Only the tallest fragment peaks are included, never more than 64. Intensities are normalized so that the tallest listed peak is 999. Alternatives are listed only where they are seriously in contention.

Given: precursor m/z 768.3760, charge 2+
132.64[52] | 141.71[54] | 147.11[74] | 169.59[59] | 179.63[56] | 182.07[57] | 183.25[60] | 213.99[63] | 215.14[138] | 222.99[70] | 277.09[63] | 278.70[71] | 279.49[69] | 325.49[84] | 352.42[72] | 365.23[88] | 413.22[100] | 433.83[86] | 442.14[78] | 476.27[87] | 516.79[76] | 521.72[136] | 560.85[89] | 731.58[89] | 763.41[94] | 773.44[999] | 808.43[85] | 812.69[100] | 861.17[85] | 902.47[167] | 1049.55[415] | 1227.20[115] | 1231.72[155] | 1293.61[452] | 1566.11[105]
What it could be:
1. LEDEFEPTVLSEK 99%
Modified residues: none | Precursor mass error: -1.8 ppm | Intensity explained: 50% | Bonds covered: 6 of 12 | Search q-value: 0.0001 | Stretches of unproven order: L1-E2, D3-E4, P7-V9, L10-E12
Fragment assignments:
132.64[52] ? | 141.71[54] ? | 147.11[74] y1 | 169.59[59] ? | 179.63[56] ? | 182.07[57] ? | 183.25[60] ? | 213.99[63] ? | 215.14[138] a2 | 222.99[70] ? | 277.09[63] ? | 278.70[71] ? | 279.49[69] ? | 325.49[84] ? | 352.42[72] ? | 365.23[88] ? | 413.22[100] ? | 433.83[86] ? | 442.14[78] ? | 476.27[87] y4 | 516.79[76] ? | 521.72[136] ? | 560.85[89] ? | 731.58[89] ? | 763.41[94] ? | 773.44[999] y7 | 808.43[85] ? | 812.69[100] ? | 861.17[85] ? | 902.47[167] y8 | 1049.55[415] y9 | 1227.20[115] ? | 1231.72[155] ? | 1293.61[452] y11 | 1566.11[105] ?

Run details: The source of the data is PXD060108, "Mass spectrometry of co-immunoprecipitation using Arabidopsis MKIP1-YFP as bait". The sample was sourced from Arabidopsis thaliana. The enzyme used for digestion was trypsin. For these measurements the instrument was Q Exactive. The software merged each recognised isotope cluster into one peak at charge 1.